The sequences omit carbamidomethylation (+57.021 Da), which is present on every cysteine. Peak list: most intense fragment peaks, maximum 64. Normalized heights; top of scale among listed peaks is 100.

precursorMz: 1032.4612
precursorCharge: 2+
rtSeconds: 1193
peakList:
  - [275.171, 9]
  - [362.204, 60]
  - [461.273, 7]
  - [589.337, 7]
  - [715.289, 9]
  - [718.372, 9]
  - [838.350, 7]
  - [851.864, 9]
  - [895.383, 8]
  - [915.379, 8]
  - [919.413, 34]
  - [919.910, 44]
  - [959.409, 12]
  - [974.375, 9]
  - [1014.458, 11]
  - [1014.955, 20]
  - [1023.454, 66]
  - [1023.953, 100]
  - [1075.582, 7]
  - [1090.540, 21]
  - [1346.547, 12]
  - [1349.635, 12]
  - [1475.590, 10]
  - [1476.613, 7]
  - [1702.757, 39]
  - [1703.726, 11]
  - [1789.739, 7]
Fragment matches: [(1023.953, "prec-NH3 2+"), (1023.454, "prec-H2O 2+"), (362.204, "y_4"), (919.910, "y_18 2+ isotope"), (919.413, "y_18 2+"), (1090.540, "y_10"), (959.409, "b_19 2+"), (1349.635, "y_13"), (1346.547, "b_13"), (1475.590, "b_14"), (851.864, "b_16 2+"), (275.171, "y_3"), (715.289, "b_7"), (974.375, "b_10"), (718.372, "y_7"), (895.383, "b_17 2+"), (915.379, "b_18-NH3 2+"), (461.273, "y_5"), (1789.739, "b_17"), (589.337, "y_6")]
Best candidate: PESNSAEGSDRSEEQVSGAK (prob. 90%)
Modified residues: none
Calculated monoisotopic mass: 2062.9039 Da
Matched intensity: 82%
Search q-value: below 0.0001
Order not shown by the fragments: P1-E2, S3-E7, G8-D10, R11-E13, G18-A19

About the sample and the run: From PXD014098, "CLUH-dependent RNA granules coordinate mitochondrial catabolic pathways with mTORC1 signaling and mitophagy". Organism(s): Mus musculus. Sample details: material: primary hepatocytes; genotype: liver-specific Cluh knockout. Protein digestion was performed with trypsin. Recorded with HCD fragmentation (instrument: Q Exactive).